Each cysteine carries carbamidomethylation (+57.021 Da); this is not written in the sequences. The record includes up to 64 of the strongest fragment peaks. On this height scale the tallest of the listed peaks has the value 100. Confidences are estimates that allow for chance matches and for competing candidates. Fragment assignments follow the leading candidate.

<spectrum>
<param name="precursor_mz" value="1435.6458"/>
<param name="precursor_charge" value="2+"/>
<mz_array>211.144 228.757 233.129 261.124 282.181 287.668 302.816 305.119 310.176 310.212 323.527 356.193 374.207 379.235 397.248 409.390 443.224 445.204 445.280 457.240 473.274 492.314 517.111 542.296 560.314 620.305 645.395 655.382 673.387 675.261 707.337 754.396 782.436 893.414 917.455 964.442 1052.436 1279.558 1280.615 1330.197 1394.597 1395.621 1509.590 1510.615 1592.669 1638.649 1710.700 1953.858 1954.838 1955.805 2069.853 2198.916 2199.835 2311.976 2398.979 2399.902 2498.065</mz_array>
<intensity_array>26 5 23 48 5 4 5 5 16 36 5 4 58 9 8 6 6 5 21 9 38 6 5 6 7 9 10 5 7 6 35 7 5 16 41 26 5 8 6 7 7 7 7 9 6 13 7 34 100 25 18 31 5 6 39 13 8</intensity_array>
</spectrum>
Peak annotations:
internal-PI: 211.144
a2: 233.129
b2: 261.124
y2: 310.176
internal-PIV: 310.212
b3-H2O: 356.193
b3: 374.207
internal-PFAE: 445.204
a4: 445.280
y3: 457.240
b4: 473.274
b5-H2O: 542.296
b5: 560.314
y4: 620.305
a6: 645.395
b6-H2O: 655.382
b6: 673.387
internal-PFAEDD: 675.261
y5: 707.337
y6: 893.414
b8: 917.455
y7: 964.442
y9: 1279.558
y10: 1394.597
y12: 1638.649
y15: 1953.858
Peptide call: YPIVSIEDPFAEDDWEAWSYFYK 0.99
Molecular formula: C139H180N26O41 | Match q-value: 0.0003 | Organism: Verticillium dahliae | Precursor neutral mass: 2869.277 Da | Residues whose order the peaks leave open: Y1-P2, E7-D8, P9-A11, E12-D13, W15-E16, Y22-K23

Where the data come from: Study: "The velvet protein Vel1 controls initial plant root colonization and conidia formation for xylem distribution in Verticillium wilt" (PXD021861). The sample analysed here came from Verticillium dahliae JR2. Conditions of this sample: strain: JR2; material: mycelium; medium: potato dextrose medium; time: 72 h growth; extract: GFP-Trap affinity pull-down. The protease used was trypsin. The instrument in this experiment was Q Exactive HF. Multiply charged fragments may be listed at their singly charged m/z, since the data were charge-deconvoluted.